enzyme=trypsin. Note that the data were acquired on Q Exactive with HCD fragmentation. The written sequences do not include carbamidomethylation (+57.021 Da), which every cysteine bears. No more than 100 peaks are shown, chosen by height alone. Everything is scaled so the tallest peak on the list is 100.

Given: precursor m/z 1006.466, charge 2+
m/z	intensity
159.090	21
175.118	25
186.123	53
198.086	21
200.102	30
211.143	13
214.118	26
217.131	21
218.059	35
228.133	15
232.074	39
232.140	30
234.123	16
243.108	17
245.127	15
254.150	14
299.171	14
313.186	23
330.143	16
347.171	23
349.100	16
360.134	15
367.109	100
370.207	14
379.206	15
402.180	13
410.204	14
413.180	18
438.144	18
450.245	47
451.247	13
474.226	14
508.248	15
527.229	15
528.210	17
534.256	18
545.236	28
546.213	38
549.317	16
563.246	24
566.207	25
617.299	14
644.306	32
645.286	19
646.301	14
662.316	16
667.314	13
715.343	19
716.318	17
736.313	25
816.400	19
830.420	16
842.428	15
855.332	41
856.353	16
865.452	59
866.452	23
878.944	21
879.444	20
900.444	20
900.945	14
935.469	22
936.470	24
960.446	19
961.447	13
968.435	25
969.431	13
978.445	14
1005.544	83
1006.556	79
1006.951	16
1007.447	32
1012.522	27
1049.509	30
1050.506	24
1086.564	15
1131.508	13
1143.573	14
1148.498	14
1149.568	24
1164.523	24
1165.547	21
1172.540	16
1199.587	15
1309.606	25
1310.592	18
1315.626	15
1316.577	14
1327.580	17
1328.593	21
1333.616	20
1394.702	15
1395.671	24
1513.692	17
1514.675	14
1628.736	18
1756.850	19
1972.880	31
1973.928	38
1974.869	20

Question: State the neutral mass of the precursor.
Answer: 2010.917 Da, i.e. (m/z − 1.00728) × 2.

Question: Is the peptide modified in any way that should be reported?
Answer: No, none to report.

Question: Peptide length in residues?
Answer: Residues: 21.

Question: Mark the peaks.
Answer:
ion	m/z
b2	200.102
internal GLG	228.133
internal GQG	243.108
internal LGQ	299.171
internal LGAA	313.186
b3-NH3	330.143
b3	347.171
y3-H2O	349.100
internal GAAC	360.134
y3	367.109
y4	438.144
b5-H2O	545.236
b5-NH3	546.213
b5	563.246
y6	566.207
b6-H2O	644.306
b6-NH3	645.286
b6	662.316
b7-H2O	715.343
b7-NH3	716.318
y8	736.313
b8-H2O	816.400
b10-H2O	960.446
b10-H2O M+1	961.447
b10	978.445
b12-NH3	1131.508
b14-H2O	1315.626
b14	1333.616

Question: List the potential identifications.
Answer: QAFTDVATGSLGQGLGAACGM
Certainty: very high

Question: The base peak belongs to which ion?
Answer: That's y3 at m/z 367.109, in other words the last 3 residues (CGM), charge 1+.